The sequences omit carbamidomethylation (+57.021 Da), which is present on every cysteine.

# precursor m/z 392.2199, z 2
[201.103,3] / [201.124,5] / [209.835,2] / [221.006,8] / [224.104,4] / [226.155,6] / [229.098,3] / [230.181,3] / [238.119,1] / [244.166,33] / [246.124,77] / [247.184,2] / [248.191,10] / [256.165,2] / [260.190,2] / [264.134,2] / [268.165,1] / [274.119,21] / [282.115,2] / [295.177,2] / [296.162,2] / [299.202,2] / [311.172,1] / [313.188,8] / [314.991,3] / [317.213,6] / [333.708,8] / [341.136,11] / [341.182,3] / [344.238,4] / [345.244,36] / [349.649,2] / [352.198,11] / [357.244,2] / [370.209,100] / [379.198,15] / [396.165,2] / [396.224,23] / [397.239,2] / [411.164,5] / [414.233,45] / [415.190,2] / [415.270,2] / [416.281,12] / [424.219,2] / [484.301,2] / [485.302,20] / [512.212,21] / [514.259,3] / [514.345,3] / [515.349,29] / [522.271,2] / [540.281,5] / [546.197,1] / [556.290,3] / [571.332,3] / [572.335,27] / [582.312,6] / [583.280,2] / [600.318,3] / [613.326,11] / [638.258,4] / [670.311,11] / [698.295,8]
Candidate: AVVVS(ph)PK(+4)
Assignment confidence: 85%
PTMs: phosphorylation on S5 and a SILAC label on K7
Calculated mass: 782.4241 Da
Precursor mass error: +1.4 ppm
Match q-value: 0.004
Observed mass: 782.425 Da
Fragment assignments:
[201.103,3] [n/a] / [201.124,5] [n/a] / [209.835,2] [n/a] / [221.006,8] [n/a] / [224.104,4] [n/a] / [226.155,6] [n/a] / [229.098,3] [n/a] / [230.181,3] [y2-H2O] / [238.119,1] [n/a] / [244.166,33] [n/a] / [246.124,77] [n/a] / [247.184,2] [n/a] / [248.191,10] [y2] / [256.165,2] [n/a] / [260.190,2] [n/a] / [264.134,2] [n/a] / [268.165,1] [n/a] / [274.119,21] [n/a] / [282.115,2] [n/a] / [295.177,2] [n/a] / [296.162,2] [n/a] / [299.202,2] [n/a] / [311.172,1] [n/a] / [313.188,8] [n/a] / [314.991,3] [n/a] / [317.213,6] [y3-H3PO4] / [333.708,8] [n/a] / [341.136,11] [n/a] / [341.182,3] [n/a] / [344.238,4] [n/a] / [345.244,36] [n/a] / [349.649,2] [n/a] / [352.198,11] [n/a] / [357.244,2] [n/a] / [370.209,100] [n/a] / [379.198,15] [n/a] / [396.165,2] [n/a] / [396.224,23] [n/a] / [397.239,2] [n/a] / [411.164,5] [n/a] / [414.233,45] [n/a] / [415.190,2] [y3] / [415.270,2] [n/a] / [416.281,12] [y4-H3PO4] / [424.219,2] [n/a] / [484.301,2] [n/a] / [485.302,20] [n/a] / [512.212,21] [n/a] / [514.259,3] [y4] / [514.345,3] [n/a] / [515.349,29] [y5-H3PO4] / [522.271,2] [n/a] / [540.281,5] [n/a] / [546.197,1] [n/a] / [556.290,3] [n/a] / [571.332,3] [n/a] / [572.335,27] [n/a] / [582.312,6] [n/a] / [583.280,2] [n/a] / [600.318,3] [n/a] / [613.326,11] [y5] / [638.258,4] [n/a] / [670.311,11] [n/a] / [698.295,8] [n/a]

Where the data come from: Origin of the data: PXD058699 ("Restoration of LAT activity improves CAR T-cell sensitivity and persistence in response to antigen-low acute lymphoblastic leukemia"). Organism(s): Homo sapiens. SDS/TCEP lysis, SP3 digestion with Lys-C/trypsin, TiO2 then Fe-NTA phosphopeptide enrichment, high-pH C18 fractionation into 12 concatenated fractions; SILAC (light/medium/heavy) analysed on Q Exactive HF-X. The sample: strain: Jurkat (CD22BBz CAR clone) co-incubated with NALM6; material: cells; time: 15 min co-incubation; extract: phosphopeptides (TiO2 and Fe-NTA enrichment); fraction: high pH fraction 6. Proteolysis was carried out with trypsin. Instrument: Q Exactive HF-X, HCD.